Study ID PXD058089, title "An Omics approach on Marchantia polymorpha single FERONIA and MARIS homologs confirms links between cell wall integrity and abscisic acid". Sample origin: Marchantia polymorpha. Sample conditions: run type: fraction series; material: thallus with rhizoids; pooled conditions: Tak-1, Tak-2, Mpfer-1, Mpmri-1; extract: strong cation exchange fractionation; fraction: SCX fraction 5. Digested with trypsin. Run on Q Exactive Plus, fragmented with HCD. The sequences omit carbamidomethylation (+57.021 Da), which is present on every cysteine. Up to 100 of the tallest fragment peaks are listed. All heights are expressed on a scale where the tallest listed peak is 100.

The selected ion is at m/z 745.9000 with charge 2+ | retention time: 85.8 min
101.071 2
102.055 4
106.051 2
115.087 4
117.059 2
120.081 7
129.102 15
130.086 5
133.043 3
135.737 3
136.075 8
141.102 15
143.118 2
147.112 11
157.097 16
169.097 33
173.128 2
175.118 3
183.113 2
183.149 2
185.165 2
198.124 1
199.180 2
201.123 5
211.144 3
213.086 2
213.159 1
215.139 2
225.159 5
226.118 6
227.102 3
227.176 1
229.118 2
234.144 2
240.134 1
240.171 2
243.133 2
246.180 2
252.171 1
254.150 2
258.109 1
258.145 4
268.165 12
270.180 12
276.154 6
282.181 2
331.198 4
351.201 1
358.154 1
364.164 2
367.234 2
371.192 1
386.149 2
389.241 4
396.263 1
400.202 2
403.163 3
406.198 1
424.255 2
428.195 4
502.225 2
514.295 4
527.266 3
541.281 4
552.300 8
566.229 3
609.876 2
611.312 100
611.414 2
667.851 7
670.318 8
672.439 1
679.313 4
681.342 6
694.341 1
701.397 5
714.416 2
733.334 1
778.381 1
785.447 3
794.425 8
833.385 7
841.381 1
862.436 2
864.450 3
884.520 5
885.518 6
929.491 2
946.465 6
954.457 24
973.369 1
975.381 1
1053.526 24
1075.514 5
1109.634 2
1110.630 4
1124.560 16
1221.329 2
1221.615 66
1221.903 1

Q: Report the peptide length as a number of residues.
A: 13 residues in total.

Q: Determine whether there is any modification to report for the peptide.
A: No modification to report.

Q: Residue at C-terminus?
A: Residue: lysine (K).

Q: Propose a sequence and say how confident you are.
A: GVIPAVCLEYLEK (99%)

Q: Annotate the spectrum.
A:
147.112: y1
276.154: y2
389.241: y3
552.300: y4
681.342: y5
794.425: y6
954.457: y7
1053.526: y8
527.266: y8²⁺
1124.560: y9
1221.615: y10
611.312: y10²⁺
667.851: y11²⁺
157.097: b2
270.180: b3
367.234: b4
130.086: y1-NH3
258.145: y2-H2O
252.171: b3-H2O
129.102: a2
141.102: internal-PA-CO
169.097: internal-PA
183.149: internal-IP-CO
185.165: internal-VI-CO
211.144: internal-IP
213.159: internal-VI
215.139: internal-LE-CO
243.133: internal-LE
268.165: internal-PAV
282.181: internal-IPA
403.163: internal-CLE
406.198: internal-LEY
428.195: internal-PAVC
541.281: internal-PAVCL
566.229: internal-CLEY
670.318: internal-PAVCLE
102.055: imm. E
133.043: imm. C(cam)
136.075: imm. Y

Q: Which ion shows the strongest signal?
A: m/z: 611.312 | Ion: y10²⁺ | Description: the last 10 residues (PAVCLEYLEK), charge 2+

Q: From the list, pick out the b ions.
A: b2, b3 and b4.

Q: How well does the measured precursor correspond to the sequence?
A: Error +0.3 ppm vs. calculated m/z 745.8998.

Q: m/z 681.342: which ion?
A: Peak m/z 681.342 -> y5: the last 5 residues (EYLEK), charge 1+.